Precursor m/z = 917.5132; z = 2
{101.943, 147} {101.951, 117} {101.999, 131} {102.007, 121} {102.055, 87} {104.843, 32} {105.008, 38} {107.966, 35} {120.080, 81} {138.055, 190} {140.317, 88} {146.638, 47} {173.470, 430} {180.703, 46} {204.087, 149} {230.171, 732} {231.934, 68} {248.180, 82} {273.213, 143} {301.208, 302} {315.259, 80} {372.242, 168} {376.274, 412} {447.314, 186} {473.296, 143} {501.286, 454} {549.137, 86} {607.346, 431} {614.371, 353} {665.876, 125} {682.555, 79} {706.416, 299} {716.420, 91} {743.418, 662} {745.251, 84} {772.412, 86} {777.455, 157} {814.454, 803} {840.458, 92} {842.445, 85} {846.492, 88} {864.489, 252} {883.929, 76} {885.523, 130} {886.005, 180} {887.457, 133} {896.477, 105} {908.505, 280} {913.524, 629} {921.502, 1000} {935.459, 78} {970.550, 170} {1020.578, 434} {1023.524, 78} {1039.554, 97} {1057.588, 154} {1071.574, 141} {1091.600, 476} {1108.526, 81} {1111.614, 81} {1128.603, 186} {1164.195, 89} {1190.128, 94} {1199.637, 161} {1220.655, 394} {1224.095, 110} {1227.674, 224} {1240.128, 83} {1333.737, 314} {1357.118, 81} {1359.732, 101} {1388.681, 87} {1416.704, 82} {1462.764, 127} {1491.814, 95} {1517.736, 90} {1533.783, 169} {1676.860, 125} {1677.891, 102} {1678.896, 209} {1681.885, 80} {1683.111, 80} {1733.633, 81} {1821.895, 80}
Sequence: (+229.16)-AAELEAVGSAVC(+57.02)AK(+229.16)
Reliability: 99%
PTMs: a TMT 6/10/11-plex tag on the N-terminus, carbamidomethylation on C12 and a TMT 6/10/11-plex tag on K14; Formula: C73[13C]8H138N18[15N]2O25S; Theoretical neutral mass: 1833.0072 Da; Precursor mass error: +2.5 ppm; Intensity explained: 64%; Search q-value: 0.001; Measured neutral mass: 1833.012 Da; Residues whose order the peaks leave open: none
Peak identities: 921.502 (y7+), 814.454 (b6+), 230.171 (whole tag), 743.418 (b5+), 913.524 (b7+), 1091.600 (y9+), 501.286 (b3+), 1020.578 (y8+), 607.346 (y3+), 376.274 (y1+), 1220.655 (y10+), 614.371 (b4+), 1333.737 (y11+), 301.208 (b1+), 706.416 (y4+), 908.505 (prec-H2O++), 864.489 (y6+), 1227.674 (b11+), 447.314 (y2+), 1128.603 (b10+), 970.550 (b8+), 372.242 (b2+), 777.455 (y5+), 1057.588 (b9+), 473.296 (a3+), 273.213 (a1+), 885.523 (a7+), 1462.764 (y12+), 1039.554 (b9-H2O+), 102.055 (immonium E)

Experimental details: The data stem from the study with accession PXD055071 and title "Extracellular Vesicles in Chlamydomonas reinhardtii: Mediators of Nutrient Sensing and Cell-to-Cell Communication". The analysed material came from Chlamydomonas reinhardtii. Experimental condition: material: extracellular vesicles from culture medium. Enzyme used for proteolysis: trypsin. Instrument used: Orbitrap Fusion. Fragmentation used: HCD.